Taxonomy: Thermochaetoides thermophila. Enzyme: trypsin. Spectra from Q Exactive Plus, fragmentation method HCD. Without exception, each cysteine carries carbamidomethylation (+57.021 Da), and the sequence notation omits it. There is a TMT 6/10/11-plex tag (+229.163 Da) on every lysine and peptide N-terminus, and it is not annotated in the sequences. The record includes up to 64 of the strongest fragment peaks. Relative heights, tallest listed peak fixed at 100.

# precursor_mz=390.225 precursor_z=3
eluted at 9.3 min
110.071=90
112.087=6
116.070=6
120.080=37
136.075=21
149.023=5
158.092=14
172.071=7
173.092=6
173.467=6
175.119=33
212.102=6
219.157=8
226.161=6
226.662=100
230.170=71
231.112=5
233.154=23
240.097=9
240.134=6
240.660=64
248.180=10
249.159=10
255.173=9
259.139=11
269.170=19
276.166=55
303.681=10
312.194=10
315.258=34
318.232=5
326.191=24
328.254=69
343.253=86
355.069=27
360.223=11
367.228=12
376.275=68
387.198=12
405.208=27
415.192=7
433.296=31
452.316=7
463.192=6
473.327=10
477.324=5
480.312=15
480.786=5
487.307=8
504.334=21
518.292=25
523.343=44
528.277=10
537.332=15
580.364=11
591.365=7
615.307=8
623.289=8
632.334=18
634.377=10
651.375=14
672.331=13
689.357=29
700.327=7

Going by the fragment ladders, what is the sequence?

Neutral mass 1167.653 Da (precursor m/z 390.225, 3+).

y ions, from the C-terminus, starting at water plus a proton (19.018):
y1 175.119: +156.101 = R
y2 276.166: +101.047 = T
y3 405.208: +129.042 = E
y4 518.292: +113.084 = L/I
y5 632.334: +114.042 = N
y6 689.357: +57.023 = G
Mass difference, last y ion to MH+: 479.30 = a gap (could be H + L/I, after taking off the terminal +229.16, in either order)

b series, read from the N-terminus, beginning at a proton (1.007):
b1 343.253: +342.246 = L/I with the terminal +229.16
b2 480.312: +137.059 = H
b3 537.332: +57.020 = G
b4 651.375: +114.043 = N

We match the spectrum to LHGNLETR, calculated mass 1167.656 Da. The ladders do not distinguish L from I.

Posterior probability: 99%
Ion assignments:
y1: 175.119
y2: 276.166
y3: 405.208
y4: 518.292
y5: 632.334
y6: 689.357
b1: 343.253
b2: 480.312
b2++: 240.660
b3: 537.332
b3++: 269.170
b4: 651.375
b4++: 326.191
y1-NH3: 158.092
y2-NH3: 259.139
y3-H2O: 387.198
y5-NH3: 615.307
y6-NH3: 672.331
a1: 315.258
a2: 452.316
internal GN: 172.071
H immonium: 110.071
R-NH3 immonium: 112.087
tag ion: 230.170